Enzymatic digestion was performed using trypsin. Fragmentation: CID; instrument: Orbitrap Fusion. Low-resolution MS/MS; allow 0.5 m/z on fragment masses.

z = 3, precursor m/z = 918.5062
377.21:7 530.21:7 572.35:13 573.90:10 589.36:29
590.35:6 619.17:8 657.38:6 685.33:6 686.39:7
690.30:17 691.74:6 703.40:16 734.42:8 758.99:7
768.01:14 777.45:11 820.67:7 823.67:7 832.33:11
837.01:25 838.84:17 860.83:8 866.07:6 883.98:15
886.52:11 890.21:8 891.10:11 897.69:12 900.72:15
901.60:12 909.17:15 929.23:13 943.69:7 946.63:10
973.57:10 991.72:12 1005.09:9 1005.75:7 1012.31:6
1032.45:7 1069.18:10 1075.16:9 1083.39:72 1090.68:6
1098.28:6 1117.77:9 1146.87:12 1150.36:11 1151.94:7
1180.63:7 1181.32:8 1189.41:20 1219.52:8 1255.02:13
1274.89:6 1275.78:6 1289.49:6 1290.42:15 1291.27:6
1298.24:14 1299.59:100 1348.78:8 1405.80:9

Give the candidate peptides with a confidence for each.
(tmt)-FNQASITVEEMQSLK(tmt)PVFAR (99%)

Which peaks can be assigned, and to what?
b1 at 377.21, y5-NH3 at 572.35, y8++ at 573.90, y5 at 589.36, y5 iso1 at 590.35, b4 at 690.30, y10++ at 703.40, y11-H2O++ at 758.99, y11++ at 768.01, b5 at 777.45, y12-H2O++ at 823.67, y12++ at 832.33, y6 at 946.63, b7-H2O at 973.57, b7 at 991.72, b15++ at 1083.39, b8 at 1090.68, y8 at 1146.87, b17++ at 1181.32, y19++ at 1189.41, b9 at 1219.52, b18++ at 1255.02, y9 at 1274.89, b19++ at 1290.42, b10 at 1348.78, y10 at 1405.80